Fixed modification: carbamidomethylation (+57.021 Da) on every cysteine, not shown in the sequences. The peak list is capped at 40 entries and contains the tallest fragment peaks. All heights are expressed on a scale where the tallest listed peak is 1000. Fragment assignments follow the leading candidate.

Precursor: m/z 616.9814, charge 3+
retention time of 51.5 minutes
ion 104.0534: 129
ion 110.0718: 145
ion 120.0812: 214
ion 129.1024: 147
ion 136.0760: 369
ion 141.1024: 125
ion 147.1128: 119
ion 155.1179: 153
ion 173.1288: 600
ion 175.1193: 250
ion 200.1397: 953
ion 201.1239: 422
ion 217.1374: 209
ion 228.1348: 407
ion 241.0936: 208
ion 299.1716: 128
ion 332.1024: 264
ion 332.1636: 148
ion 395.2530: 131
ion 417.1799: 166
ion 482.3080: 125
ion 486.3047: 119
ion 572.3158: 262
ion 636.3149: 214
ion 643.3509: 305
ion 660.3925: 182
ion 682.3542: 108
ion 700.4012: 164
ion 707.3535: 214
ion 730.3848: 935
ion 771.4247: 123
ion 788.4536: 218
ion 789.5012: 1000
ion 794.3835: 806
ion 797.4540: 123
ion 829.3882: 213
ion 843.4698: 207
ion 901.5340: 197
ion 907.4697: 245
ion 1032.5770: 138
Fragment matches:
y1 +R: 175.1193
y5: 636.3149
y6 +A: 707.3535
y7 +S: 794.3835
y8 +L: 907.4697
b2 +NI: 228.1348
b3 +A: 299.1716
b7: 682.3542
b8 +M[+15.9949]: 829.3882
y5-CH4SO: 572.3158
y6-CH4SO: 643.3509
y7-CH4SO: 730.3848
y8-CH4SO: 843.4698
a2: 200.1397
int(AM[+15.9949]L): 332.1636
int(PTAM[+15.9949]): 417.1799
imm. M: 104.0534
Shortlist:
- NIANPTAM[+15.9949]LLSASNM[+15.9949]LR - 99%
PTMs: oxidation on M8 and oxidation on M15
Elemental formula: C76H133N23O26S2
Bonds covered: 9 of 16
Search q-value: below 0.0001
Protein match: Isocitrate dehydrogenase [NAD] subunit beta, mitochondrial (IDH3B, O43837)
Residues: 318-334
Protein's organism: Homo sapiens
Measured neutral mass: 1847.922 Da
Residues whose order the peaks leave open: N1-I2, N4-A7, S13-L16

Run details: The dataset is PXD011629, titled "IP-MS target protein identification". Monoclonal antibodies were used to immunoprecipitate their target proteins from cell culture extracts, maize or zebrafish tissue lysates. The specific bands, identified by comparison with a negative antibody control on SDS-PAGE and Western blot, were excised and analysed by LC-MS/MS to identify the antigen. Conditions of this sample: material: SDS-PAGE gel band of immunoprecipitate; treatment: immunoprecipitation with monoclonal antibody; extract: antibody pull-down, in-gel digest. The protease used was trypsin. Fragmentation mode: HCD.